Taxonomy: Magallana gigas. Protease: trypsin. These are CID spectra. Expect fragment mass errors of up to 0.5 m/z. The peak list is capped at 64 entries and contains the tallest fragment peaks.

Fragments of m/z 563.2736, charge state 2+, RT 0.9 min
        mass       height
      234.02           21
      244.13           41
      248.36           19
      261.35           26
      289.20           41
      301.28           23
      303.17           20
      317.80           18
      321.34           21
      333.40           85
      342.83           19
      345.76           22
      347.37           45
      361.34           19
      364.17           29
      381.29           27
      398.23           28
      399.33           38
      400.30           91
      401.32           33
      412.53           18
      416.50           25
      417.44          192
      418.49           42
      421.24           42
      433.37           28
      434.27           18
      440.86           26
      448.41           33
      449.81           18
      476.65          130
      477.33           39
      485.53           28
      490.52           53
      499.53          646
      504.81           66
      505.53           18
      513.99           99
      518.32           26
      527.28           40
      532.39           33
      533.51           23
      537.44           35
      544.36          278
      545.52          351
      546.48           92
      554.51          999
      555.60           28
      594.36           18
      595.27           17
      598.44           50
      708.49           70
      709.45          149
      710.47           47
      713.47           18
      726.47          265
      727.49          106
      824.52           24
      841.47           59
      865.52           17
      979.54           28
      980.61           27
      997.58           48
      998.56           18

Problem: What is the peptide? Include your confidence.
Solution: VGQDGHDRGGK (99%)

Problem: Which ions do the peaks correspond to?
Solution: 261.35 y(3)+; 399.33 y(4)-H2O+; 400.30 b(4)+; 401.32 b(4)+ isotope; 417.44 y(4)+; 418.49 y(4)+ isotope; 513.99 y(10)++; 532.39 y(5)+; 554.51 prec-H2O++; 594.36 b(6)+; 708.49 y(7)-H2O+; 709.45 b(7)+ or y(7)-NH3+; 726.47 y(7)+; 727.49 y(7)+ isotope; 824.52 y(8)-NH3+; 841.47 y(8)+; 865.52 b(8)+; 979.54 b(10)+

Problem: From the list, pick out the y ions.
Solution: y3, y4, y5, y7, y8 and y10.

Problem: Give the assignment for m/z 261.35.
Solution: The peak at m/z 261.35 is y(3)+: the last 3 residues (GGK), charge 1+.